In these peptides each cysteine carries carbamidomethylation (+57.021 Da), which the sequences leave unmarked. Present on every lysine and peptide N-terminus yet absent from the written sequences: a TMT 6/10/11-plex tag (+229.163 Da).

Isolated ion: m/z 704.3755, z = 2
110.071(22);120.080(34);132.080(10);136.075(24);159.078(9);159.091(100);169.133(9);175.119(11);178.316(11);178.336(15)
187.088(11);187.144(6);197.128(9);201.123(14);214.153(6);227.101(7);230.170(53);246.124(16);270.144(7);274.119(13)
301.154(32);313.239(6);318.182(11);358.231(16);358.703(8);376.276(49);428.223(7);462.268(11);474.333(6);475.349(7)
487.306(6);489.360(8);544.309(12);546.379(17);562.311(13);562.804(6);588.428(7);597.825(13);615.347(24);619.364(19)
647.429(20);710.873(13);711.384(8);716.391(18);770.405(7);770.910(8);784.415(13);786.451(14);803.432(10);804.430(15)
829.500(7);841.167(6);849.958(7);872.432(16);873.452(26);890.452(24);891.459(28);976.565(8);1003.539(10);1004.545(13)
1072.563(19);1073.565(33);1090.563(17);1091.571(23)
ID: QWATSSLSWL
Confidence: confident
Not ruled out: nothing close
Mods: only the fixed ones
Theoretical neutral mass: 1406.7397 Da
Explained intensity: 35%
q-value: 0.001
Source protein: Origin recognition complex subunit 4 (ORC4, O43929)
Species: Homo sapiens
Precursor neutral mass: 1406.736 Da
Fragment annotation:
318.18 y2
358.23 b1
544.31 b2
615.35 b3
716.39 b4
803.43 b5
890.45 b6
1003.54 b7
1090.56 b8
872.43 b6-18
1072.56 b8-18
1073.57 b8-17
159.09 W immonium
230.17 intact tag

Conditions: Organism of origin: Homo sapiens. Sample details: material: cultured cells. Protease used: trypsin. The instrument was Orbitrap Fusion Lumos, and the fragmentation method was HCD.